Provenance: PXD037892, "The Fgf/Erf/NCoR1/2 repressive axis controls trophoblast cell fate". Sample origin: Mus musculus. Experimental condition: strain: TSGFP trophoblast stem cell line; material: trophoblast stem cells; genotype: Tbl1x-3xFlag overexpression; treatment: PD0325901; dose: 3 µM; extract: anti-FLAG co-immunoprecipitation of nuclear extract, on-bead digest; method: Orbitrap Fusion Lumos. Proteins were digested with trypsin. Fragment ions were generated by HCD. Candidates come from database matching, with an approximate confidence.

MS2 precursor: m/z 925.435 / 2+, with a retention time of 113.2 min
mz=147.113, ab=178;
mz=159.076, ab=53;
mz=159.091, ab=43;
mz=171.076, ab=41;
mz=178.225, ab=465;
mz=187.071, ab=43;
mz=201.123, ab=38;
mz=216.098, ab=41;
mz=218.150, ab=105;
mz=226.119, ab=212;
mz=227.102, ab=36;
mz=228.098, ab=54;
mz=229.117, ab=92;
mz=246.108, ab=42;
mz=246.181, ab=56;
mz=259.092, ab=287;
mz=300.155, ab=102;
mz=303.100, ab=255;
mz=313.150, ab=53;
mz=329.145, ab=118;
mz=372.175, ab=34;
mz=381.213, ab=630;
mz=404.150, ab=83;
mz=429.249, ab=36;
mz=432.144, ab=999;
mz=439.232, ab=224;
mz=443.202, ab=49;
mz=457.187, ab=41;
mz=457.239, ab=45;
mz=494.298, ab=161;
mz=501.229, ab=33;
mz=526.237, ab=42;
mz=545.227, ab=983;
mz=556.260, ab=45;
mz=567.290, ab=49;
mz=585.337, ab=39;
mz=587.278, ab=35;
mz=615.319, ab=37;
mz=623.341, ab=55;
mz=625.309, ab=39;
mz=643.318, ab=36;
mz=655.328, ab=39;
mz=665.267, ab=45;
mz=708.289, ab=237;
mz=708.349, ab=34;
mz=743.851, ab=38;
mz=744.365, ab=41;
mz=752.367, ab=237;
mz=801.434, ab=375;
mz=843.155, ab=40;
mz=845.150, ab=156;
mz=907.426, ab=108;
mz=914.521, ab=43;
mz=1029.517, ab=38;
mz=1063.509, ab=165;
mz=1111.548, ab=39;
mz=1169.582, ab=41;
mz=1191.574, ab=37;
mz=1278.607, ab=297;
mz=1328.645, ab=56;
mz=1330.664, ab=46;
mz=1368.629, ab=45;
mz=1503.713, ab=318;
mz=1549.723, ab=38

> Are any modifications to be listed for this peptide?
Yes, the peptide carries methylthio (MMTS) blocking on C9.

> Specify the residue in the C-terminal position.
Lysine, K.

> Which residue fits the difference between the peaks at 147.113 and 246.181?
The gap amounts to 99.068; the matching residue is valine (V) at residue mass 99.068.

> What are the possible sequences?
SASTPQSQC[Methylthio]LPSEIEVK
ID confidence: secure

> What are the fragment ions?
147.113,y1
246.181,y2
801.434,y7
914.521,y8
1063.509,y9
1191.574,y10
1278.607,y11
1503.713,y13
752.367,y13++
159.076,b2
246.108,b3
587.278,y10-H2O++
743.851,y13-NH3++
228.098,b3-H2O
329.145,b4-H2O
313.150,int(PQS)
372.175,int(EIE)
556.260,int(PSEIE)
655.328,int(PSEIEV)

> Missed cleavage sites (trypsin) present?
Missed cleavages: none.

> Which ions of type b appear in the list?
b2 and b3.

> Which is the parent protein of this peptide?
Anaphase-promoting complex subunit 7 (Anapc7, Q9WVM3), residues 89 to 105.